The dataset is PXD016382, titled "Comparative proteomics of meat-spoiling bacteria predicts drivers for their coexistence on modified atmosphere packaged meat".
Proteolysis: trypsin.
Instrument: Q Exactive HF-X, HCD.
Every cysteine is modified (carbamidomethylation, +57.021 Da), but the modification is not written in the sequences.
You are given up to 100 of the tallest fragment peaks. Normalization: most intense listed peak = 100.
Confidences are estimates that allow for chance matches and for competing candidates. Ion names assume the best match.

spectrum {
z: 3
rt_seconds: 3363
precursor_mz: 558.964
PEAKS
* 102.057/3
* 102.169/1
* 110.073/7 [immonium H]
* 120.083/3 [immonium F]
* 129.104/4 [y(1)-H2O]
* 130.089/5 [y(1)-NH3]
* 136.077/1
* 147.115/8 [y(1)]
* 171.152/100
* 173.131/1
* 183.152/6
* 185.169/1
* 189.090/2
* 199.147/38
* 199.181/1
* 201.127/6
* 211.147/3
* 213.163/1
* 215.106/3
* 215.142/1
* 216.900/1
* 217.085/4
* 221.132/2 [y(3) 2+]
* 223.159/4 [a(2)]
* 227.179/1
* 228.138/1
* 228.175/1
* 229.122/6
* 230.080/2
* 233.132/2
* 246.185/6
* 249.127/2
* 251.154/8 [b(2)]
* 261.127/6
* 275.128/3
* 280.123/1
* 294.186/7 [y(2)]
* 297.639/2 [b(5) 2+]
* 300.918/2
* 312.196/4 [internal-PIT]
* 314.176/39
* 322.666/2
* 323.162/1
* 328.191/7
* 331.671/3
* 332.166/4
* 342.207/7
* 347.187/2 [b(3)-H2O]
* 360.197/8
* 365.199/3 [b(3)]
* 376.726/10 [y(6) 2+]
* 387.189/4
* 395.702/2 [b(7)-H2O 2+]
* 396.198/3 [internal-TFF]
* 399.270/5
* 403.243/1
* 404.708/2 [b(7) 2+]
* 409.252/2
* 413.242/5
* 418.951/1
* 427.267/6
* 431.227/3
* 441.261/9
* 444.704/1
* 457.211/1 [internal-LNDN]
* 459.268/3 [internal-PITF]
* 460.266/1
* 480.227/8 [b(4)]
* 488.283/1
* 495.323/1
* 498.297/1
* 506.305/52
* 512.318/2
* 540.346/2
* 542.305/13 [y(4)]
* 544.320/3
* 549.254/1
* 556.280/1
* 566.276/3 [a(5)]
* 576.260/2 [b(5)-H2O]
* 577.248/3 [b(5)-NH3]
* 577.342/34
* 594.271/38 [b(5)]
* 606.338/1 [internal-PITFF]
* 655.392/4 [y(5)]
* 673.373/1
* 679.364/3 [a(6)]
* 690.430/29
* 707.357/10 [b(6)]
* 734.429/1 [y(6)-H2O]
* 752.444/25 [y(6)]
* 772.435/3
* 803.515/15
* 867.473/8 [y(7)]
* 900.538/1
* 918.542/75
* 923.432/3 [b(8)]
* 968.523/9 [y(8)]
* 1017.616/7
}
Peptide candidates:
1. HLNDNITDPITFFK - secure
Molecular formula: C77H115N19O23; Calculated monoisotopic mass: 1673.8413 Da; Matched intensity: 28%; Bonds covered: 12 of 13; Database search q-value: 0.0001
Further peaks fit a co-eluting peptide: VVDLLAPYVK (2+), giving 199.15 [b(2)] | 246.19 [y(2)] | 314.18 [b(3)] | 409.25 [y(3)] | 506.31 [y(4)] | 540.35 [b(5)] | 577.34 [y(5)] | 690.43 [y(6)] | 803.52 [y(7)] | 918.54 [y(8)] | 1017.62 [y(9)]